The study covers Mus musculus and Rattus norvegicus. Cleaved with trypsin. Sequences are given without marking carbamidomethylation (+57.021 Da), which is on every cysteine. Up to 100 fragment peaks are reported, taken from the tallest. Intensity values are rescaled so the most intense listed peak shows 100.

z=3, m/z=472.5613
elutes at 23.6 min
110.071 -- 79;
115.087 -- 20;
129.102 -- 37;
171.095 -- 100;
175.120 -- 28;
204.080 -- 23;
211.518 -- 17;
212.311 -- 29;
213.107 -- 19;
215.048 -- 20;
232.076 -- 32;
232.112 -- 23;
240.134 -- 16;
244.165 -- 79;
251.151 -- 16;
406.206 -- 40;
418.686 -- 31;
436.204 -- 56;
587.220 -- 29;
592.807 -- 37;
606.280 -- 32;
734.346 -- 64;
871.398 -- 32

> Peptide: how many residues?
Length: 13 residues.

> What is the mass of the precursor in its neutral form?
Take the m/z, subtract 1.00728, multiply what remains by 3, and you get 1414.662 Da.

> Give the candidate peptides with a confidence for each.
{"ACVTLHQAEGSSR": "99%"}

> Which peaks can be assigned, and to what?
{"imm H": 110.071, "y1": 175.120, "a2": 204.080, "b2": 232.076, "LH internal": 251.151, "y4": 406.206, "y8++": 436.204, "y11++": 592.807, "y6": 606.280, "y7": 734.346, "y8": 871.398}

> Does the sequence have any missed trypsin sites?
None.

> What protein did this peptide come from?
Semaphorin-4D (Sema4d, A0A8I6G5Q1, Rattus norvegicus), residues 528 to 540; it is shared, with other genes numbering 1.